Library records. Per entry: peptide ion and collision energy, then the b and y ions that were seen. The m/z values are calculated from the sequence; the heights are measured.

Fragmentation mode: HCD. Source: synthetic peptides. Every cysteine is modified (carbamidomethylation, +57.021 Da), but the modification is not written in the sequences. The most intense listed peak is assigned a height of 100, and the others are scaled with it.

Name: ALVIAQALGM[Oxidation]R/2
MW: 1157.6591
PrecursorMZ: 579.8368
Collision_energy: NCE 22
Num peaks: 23
175.119 6 y(1)
185.128 49 b(2)
284.197 84 b(3)
322.154 6 y(2)
346.181 3 y(6)^2
379.176 55 y(3)
381.700 3 y(7)^2
397.281 33 b(4)
438.242 19 y(8)^2
468.318 27 b(5)
487.776 48 y(9)^2
492.260 32 y(4)
544.318 3 y(10)^2
563.297 36 y(5)
596.377 13 b(6)
667.414 21 b(7)
691.356 59 y(6)
762.393 100 y(7)
780.498 17 b(8)
837.519 3 b(9)
875.477 75 y(8)
974.545 22 y(9)
984.555 3 b(10)

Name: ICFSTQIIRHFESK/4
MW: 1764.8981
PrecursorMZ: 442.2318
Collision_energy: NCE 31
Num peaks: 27
147.113 20 y(1)
234.145 48 y(2)
255.632 1 y(4)^2
274.122 25 b(2)
343.866 3 y(8)^3
363.187 8 y(3)
402.212 4 y(6)^2
420.235 2 y(10)^3
421.190 7 b(3)
449.246 2 y(11)^3
458.754 27 y(7)^2
498.268 3 y(12)^3
508.222 3 b(4)
510.256 7 y(4)
515.296 40 y(8)^2
540.605 4 b(13)^3
551.612 7 y(13)^3
560.303 1 b(9)^2
579.325 23 y(9)^2
629.849 37 y(10)^2
673.365 100 y(11)^2
737.329 1 b(6)
746.899 17 y(12)^2
803.416 9 y(6)
916.500 9 y(7)
1029.584 6 y(8)
1157.643 2 y(9)

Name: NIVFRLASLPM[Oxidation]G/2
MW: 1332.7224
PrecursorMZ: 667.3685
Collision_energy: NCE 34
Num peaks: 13
223.075 16 y(2)
228.134 13 b(2)
320.127 100 y(3)
327.203 5 b(3)
433.212 4 y(4)
630.372 4 b(5)
743.456 3 b(6)
814.493 8 b(7)
860.466 2 y(8)
901.525 21 b(8)
1007.534 7 y(9)
1014.609 49 b(9)
1106.603 12 y(10)

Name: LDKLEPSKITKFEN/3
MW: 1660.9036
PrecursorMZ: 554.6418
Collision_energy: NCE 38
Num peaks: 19
133.061 100 y(1)
229.118 42 b(2)
262.103 6 y(2)
300.174 10 b(5)^2
357.213 45 b(3)
409.172 11 y(3)
440.250 27 y(7)^2
470.297 40 b(4)
532.293 37 y(9)^2
537.267 34 y(4)
599.340 56 b(5)
638.314 67 y(5)
653.356 12 y(11)^2
717.404 17 y(12)^2
751.398 35 y(6)
783.425 8 b(7)
879.493 14 y(7)
966.525 16 y(8)
1063.578 34 y(9)

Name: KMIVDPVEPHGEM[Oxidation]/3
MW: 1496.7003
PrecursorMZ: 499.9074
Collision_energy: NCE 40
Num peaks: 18
166.053 24 y(1)
260.143 9 b(2)
293.618 1 y(5)^2
294.165 1 b(5)^2
295.096 2 y(2)
342.691 4 b(6)^2
352.117 12 y(3)
358.139 1 y(6)^2
373.227 26 b(3)
472.295 39 b(4)
489.176 43 y(4)
586.229 41 y(5)
587.322 100 b(5)
684.375 16 b(6)
715.272 8 y(6)
783.443 6 b(7)
814.340 4 y(7)
911.393 1 y(8)

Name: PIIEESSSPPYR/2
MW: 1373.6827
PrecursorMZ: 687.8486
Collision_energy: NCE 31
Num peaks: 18
175.119 8 y(1)
211.144 100 b(2)
324.228 24 b(3)
435.235 4 y(3)
453.271 15 b(4)
532.288 39 y(4)
582.313 8 b(5)
582.780 2 y(10)^2
619.320 13 y(5)
639.322 2 y(11)^2
669.345 3 b(6)
706.352 18 y(6)
793.384 41 y(7)
843.409 3 b(8)
922.427 39 y(8)
1051.469 58 y(9)
1164.553 74 y(10)
1277.637 9 y(11)

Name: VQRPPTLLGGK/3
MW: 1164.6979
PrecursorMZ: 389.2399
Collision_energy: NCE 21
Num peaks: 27
147.113 2 y(1)
187.624 2 y(4)^2
192.621 1 b(3)^2
204.134 2 y(2)
228.134 6 b(2)
241.148 1 b(4)^2
244.166 1 y(5)^2
261.156 11 y(3)
289.674 1 b(5)^2
340.198 7 b(6)^2
343.216 1 y(7)^2
374.240 12 y(4)
384.235 2 b(3)
391.742 3 y(8)^2
396.740 4 b(7)^2
453.282 2 b(8)^2
469.793 48 y(9)^2
481.288 1 b(4)
481.793 1 b(9)^2
487.324 8 y(5)
510.303 1 b(10)^2
533.822 100 y(10)^2
588.372 3 y(6)
679.389 5 b(6)
685.424 2 y(7)
782.477 2 y(8)
792.473 5 b(7)

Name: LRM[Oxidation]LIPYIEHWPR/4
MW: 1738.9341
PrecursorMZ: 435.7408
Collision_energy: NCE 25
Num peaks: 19
175.119 3 y(1)
209.118 5 b(3)^2
265.660 6 b(4)^2
270.192 1 b(2)
272.172 6 y(2)
298.159 1 y(4)^2
322.202 3 b(5)^2
366.522 12 y(8)^3
417.228 10 b(3)
419.222 5 y(6)^2
458.251 7 y(3)
500.754 10 y(7)^2
530.312 43 b(4)
549.280 100 y(8)^2
595.310 8 y(4)
643.396 5 b(5)
724.353 10 y(5)
837.437 13 y(6)
1000.500 5 y(7)

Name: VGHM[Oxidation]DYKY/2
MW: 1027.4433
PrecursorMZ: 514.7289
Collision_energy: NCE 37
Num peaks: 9
182.081 100 y(1)
221.099 24 b(4)^2
294.156 90 b(3)
310.176 68 y(2)
441.191 17 b(4)
473.239 26 y(3)
556.218 87 b(5)
719.282 23 b(6)
735.302 16 y(5)

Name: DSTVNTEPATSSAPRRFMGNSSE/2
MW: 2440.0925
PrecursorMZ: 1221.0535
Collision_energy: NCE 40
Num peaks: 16
148.060 7 y(1)
203.066 10 b(2)
235.092 6 y(2)
304.114 30 b(3)
403.182 15 b(4)
618.273 5 b(6)
626.299 7 y(11)^2
669.815 6 y(12)^2
713.331 9 y(13)^2
763.854 4 y(14)^2
847.899 100 y(16)^2
912.421 8 y(17)^2
927.399 12 y(8)
962.945 5 y(18)^2
1163.540 65 y(22)^2
1190.517 6 b(12)